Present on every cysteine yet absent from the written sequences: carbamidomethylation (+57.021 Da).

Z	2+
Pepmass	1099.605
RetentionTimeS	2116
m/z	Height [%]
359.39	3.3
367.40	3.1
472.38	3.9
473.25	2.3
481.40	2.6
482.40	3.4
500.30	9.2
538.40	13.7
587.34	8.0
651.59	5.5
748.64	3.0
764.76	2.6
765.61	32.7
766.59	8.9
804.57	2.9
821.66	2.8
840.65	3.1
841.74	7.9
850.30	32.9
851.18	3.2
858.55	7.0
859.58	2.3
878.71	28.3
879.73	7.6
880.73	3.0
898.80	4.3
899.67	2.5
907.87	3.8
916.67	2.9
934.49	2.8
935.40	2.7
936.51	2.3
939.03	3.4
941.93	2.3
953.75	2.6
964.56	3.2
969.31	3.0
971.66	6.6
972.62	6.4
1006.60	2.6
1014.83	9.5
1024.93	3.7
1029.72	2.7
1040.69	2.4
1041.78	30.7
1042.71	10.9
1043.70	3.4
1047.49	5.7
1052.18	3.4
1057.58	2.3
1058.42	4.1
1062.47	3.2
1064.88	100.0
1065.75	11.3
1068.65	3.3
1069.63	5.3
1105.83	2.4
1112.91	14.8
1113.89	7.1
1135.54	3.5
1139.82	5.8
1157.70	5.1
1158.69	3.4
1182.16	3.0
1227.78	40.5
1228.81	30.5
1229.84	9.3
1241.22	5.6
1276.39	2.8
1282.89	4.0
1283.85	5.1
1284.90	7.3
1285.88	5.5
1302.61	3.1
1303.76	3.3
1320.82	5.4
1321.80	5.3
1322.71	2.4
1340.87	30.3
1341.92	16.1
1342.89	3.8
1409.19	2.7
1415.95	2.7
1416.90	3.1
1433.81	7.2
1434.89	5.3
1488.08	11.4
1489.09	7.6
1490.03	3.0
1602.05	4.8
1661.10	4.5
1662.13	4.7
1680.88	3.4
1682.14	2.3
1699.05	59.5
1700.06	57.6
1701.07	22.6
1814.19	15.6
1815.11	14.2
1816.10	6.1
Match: AVTLDPNFLDAYINLGNVLK(+8.01), 99%
Matched intensity: 64%
Bonds covered: 14 of 19
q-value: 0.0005
Protein's organism: Mus musculus
Observed mass: 2197.195 Da
Residues the ladder does not order: A1-V2, T3-L4, N17-K20
Matched peaks: 1699.05 y(15) | 1700.06 y(15) M+1 | 1227.78 y(11) | 850.30 y(15)++ | 765.61 y(7) | 1041.78 y(9) | 1228.81 y(11) M+1 | 1340.87 y(12) | 878.71 y(8) | 1341.92 y(12) M+1 | 1814.19 y(16) | 1112.91 y(10) | 1815.11 y(16) M+1 | 538.40 y(5) | 1488.08 y(13) | 1042.71 y(9) M+1 | 1014.83 y(18)++ | 500.30 b(5) | 766.59 y(7) M+1 | 879.73 y(8) M+1 | 1489.09 y(13) M+1 | 1433.81 b(13) | 1113.89 y(10) M+1 | 858.55 b(8) | 971.66 b(9) | 651.59 y(6) | 1320.82 b(12) | 1321.80 b(12) M+1 | 1434.89 b(13) M+1 | 1069.63 b(10)-NH3 | 1157.70 b(11) | 1602.05 y(14) | 1662.13 b(15) M+1 | 1661.10 b(15) | 472.38 a(5) | 1158.69 b(11) M+1 | 482.40 b(5)-H2O | 1303.76 b(12)-NH3 | 1068.65 b(10)-H2O | 1416.90 b(13)-NH3 | 840.65 b(8)-H2O | 748.64 y(7)-NH3 | 481.40 y(4) | 953.75 b(9)-H2O | 859.58 b(8) M+1

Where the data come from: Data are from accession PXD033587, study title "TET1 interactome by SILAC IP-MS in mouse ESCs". Source species: Mus musculus. Recorded for this sample: material: embryonic stem cells; silac mix: empty vector IP (light) vs Tet1 FLAG IP (heavy). Proteolysis was carried out with trypsin. The peptide ions were fragmented by CID; the mass spectrometer was LTQ Orbitrap Velos. Fragments were measured at unit resolution, so match them within 0.5 m/z.